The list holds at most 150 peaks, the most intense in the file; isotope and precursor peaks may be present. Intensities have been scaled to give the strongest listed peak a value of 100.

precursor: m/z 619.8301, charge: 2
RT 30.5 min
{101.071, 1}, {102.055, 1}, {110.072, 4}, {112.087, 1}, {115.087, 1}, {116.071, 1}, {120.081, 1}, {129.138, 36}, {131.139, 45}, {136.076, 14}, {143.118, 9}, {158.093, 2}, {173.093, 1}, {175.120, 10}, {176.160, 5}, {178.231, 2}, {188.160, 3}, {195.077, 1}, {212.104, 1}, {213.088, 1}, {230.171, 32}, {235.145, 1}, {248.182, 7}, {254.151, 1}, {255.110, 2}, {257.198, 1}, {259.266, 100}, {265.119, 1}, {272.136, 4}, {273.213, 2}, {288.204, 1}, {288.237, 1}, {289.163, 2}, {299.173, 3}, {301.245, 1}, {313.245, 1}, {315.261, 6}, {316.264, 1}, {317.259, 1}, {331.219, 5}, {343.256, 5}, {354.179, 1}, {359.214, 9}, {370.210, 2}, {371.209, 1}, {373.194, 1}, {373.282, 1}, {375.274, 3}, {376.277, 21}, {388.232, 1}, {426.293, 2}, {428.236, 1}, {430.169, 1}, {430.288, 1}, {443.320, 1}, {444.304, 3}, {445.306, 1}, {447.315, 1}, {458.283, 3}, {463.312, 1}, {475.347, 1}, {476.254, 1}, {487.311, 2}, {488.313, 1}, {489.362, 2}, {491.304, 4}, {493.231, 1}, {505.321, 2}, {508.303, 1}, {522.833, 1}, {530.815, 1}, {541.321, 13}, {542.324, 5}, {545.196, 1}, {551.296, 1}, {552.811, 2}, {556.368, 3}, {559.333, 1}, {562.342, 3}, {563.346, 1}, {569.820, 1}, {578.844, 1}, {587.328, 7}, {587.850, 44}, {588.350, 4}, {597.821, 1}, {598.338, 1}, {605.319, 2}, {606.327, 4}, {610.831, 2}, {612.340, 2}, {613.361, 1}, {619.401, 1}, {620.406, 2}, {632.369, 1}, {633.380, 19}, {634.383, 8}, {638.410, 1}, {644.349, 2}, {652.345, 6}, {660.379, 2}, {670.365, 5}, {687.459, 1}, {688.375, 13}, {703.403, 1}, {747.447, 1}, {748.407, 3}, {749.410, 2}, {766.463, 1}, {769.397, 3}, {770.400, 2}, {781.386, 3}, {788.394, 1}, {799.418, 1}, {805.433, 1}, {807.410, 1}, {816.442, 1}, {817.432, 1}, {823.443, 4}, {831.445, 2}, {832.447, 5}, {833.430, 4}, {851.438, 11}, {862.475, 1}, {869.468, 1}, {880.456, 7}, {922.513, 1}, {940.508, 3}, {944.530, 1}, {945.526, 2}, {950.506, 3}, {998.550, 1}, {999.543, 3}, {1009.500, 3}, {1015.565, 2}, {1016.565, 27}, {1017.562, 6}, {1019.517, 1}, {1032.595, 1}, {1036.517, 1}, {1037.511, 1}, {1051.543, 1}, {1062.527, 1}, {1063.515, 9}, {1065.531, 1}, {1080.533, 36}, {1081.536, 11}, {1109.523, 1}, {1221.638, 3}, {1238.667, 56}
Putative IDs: {"(tmt)-EVETYVNR": 0.99}
Formula: C51[13C]4H88N13[15N]O18 | Calculated mass: 1237.6506 Da | Explained intensity: 37% | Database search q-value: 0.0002
Fragment matches: 102.055 (immonium E) | 112.087 (immonium R-NH3) | 129.138 (reporter ion) | 131.139 (reporter ion) | 136.076 (immonium Y) | 158.093 (y1-NH3+) | 175.120 (y1+) | 230.171 (cleaved tag) | 272.136 (y2-NH3+) | 289.163 (y2+) | 331.219 (a1+) | 359.214 (b1+) | 371.209 (y3-NH3+) | 388.232 (y3+) | 430.288 (a2+) | 458.283 (b2+) | 551.296 (y4+) | 559.333 (a3+) | 587.328 (b3+) | 610.831 (parent-H2O++) | 652.345 (y5+) | 660.379 (a4+) | 670.365 (b4-H2O+) | 688.375 (b4+) | 781.386 (y6+) | 823.443 (a5+) | 833.430 (b5-H2O+) | 851.438 (b5+) | 880.456 (y7+) | 922.513 (a6+) | 950.506 (b6+) | 1238.667 (parent+)

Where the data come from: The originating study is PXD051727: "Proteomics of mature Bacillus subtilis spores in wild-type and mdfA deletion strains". Derived from Bacillus subtilis PY79. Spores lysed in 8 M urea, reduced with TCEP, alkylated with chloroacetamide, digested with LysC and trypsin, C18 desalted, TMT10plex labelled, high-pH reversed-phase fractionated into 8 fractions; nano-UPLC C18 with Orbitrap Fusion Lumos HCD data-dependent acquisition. Sample conditions: strain: PY79; material: mature spores; extract: high pH reversed-phase peptide fraction; fraction: 1. Proteolysis: trypsin.